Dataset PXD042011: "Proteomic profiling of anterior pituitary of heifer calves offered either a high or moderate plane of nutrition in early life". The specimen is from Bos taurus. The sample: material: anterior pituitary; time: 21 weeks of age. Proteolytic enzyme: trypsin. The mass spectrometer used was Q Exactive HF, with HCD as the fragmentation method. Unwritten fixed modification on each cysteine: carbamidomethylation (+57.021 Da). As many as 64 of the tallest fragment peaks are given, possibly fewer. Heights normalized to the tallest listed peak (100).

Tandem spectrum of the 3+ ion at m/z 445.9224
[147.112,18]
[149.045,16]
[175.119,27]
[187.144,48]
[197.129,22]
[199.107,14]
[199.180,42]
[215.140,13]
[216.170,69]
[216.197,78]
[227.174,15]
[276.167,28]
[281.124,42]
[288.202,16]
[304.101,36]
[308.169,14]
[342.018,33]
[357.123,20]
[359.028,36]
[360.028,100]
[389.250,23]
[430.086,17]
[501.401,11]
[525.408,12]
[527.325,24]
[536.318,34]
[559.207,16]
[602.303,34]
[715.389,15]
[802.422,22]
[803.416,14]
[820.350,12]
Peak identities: 175.119: y1+, 602.303: y5+, 715.389: y6+, 802.422: y7+, 227.174: b2+, 199.180: a2+
Ranking:
1. LLAVHSLPSWGR	90%
Chemical formula: C62H98N18O15
Theoretical neutral mass: 1334.7459 Da
Mass error: -0.4 ppm
Intensity explained: 17%
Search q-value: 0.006
Protein match: E3 ubiquitin-protein ligase RNF31 (RNF31, E1BMK3)
Protein positions: 645-656
Species: Bos taurus
Measured neutral mass: 1334.745 Da
Stretches of unproven order: A3-H5, P8-G11